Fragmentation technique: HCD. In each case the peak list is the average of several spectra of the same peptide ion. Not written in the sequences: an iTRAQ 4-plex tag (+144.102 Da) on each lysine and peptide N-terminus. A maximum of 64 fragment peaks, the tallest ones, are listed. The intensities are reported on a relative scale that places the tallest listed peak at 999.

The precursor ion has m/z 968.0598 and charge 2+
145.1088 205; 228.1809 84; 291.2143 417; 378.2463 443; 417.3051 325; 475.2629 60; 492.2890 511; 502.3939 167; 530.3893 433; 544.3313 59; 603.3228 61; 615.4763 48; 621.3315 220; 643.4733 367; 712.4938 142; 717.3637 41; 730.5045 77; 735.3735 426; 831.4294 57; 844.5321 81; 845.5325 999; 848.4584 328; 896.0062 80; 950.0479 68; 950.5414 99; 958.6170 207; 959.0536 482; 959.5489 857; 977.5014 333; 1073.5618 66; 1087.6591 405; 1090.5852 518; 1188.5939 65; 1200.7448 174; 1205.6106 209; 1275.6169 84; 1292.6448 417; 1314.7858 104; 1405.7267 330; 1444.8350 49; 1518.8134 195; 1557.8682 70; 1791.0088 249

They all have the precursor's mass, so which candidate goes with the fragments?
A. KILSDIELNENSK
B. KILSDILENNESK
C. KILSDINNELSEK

A
Matching the b and y ions to the spectrum gives 23 for A, 20 for B and 14 for C.

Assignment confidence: 99%
Ions assigned:
845.5325  b5
959.5489  precursor-NH3++
1090.5852  y8
492.2890  y3
959.0536  precursor-H2O++
378.2463  y2
530.3893  b2
735.3735  y5
1292.6448  y10
291.2143  y1
1087.6591  b7
643.4733  b3
977.5014  y7
1405.7267  y11
848.4584  y6
417.3051  b1
621.3315  y4
1205.6106  y9
958.6170  b6
145.1088  cleaved tag
1518.8134  y12
1200.7448  b8
502.3939  a2
712.4938  b4-H2O
1314.7858  b9
1275.6169  y10-NH3
730.5045  b4
1557.8682  b11
1073.5618  y8-NH3
1188.5939  y9-NH3
603.3228  y4-H2O
475.2629  y3-NH3
544.3313  b7++
831.4294  y6-NH3
615.4763  a3
717.3637  y5-H2O